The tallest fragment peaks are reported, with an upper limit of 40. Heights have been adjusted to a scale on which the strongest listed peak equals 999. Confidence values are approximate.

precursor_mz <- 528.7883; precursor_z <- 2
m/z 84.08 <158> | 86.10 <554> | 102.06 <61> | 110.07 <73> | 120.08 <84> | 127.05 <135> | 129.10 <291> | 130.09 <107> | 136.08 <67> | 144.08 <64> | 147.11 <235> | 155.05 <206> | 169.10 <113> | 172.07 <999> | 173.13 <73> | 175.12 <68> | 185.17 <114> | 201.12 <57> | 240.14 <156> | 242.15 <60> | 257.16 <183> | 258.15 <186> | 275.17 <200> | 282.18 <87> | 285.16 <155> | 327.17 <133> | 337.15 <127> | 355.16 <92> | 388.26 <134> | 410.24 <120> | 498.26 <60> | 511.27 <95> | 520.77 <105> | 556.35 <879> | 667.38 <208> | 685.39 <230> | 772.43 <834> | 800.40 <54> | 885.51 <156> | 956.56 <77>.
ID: GNLSEPAIQK, probability 99%
PTMs: none | Monoisotopic mass: 1055.5611 Da | Mass error: +0.9 ppm | Explained intensity: 83% | Residues the ladder does not order: G1-N2, P6-A7
Fragment assignments: y1 (147.11); y2 (275.17); y3 (388.26); y5 (556.35); y6 (685.39); y7 (772.43); y8 (885.51); b2 (172.07); b3 (285.16); y1-H2O (129.10); y1-NH3 (130.09); y2-NH3 (258.15); y6-H2O (667.38); b2-NH3 (155.05); b4-NH3 (355.16); a2 (144.08); a3 (257.16); int PA (169.10); int LS-CO (173.13); int LS (201.12); int IQ (242.15); int PAI (282.18); int PAIQ (410.24); immonium K-NH3 (84.08); immonium L/I (86.10); immonium E (102.06)

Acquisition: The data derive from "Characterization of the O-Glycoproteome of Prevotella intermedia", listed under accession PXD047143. Species: Prevotella intermedia ATCC 25611 = DSM 20706. Experimental condition: strain: ATCC 25611. The digest was prepared with trypsin. The data come from Orbitrap Fusion Lumos.